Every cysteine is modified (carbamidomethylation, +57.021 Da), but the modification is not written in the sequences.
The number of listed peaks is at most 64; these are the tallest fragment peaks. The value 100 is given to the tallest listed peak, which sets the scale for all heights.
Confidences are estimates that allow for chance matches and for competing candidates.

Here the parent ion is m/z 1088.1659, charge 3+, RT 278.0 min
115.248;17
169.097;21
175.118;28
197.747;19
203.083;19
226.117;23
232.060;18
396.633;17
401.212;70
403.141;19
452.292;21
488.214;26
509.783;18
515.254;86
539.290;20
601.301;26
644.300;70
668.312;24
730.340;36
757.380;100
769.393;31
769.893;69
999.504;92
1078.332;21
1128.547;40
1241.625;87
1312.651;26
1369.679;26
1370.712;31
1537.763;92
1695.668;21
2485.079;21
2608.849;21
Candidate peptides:
1) MAVDALEYDESAEDANPAGALEEILENPER via the M+1 peak	highly likely
Elemental formula: C137H213N35O55S | Matched intensity: 79% | Bonds covered: 15 of 29 | Protein: Transcription elongation factor SPT6 (SUPT6H, Q7KZ85) | Protein positions: 1069-1098 | Neutral mass: 3261.476 Da (M+1 peak) | Residues whose order the peaks leave open: M1-A2, V3-A5, Y8-N16, P17-A18, E23-I24, P28-E29
Fragment assignments: int PA = 169.097, y(1) = 175.118, b(2) = 203.083, int PAG = 226.117, y(3) = 401.212, int DESA = 403.141, b(5) = 488.214, y(4) = 515.254, b(6) = 601.301, y(5) = 644.300, b(7) = 730.340, y(6) = 757.380, y(14)++ = 769.393, y(14)++ isotope = 769.893, y(8) = 999.504, y(9) = 1128.547, y(10) = 1241.625, y(11) = 1312.651, y(12) = 1369.679, y(14) = 1537.763

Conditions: Biological source: Homo sapiens. The sample: fraction: 10. Digestion of the proteins employed trypsin. Fragmentation = HCD.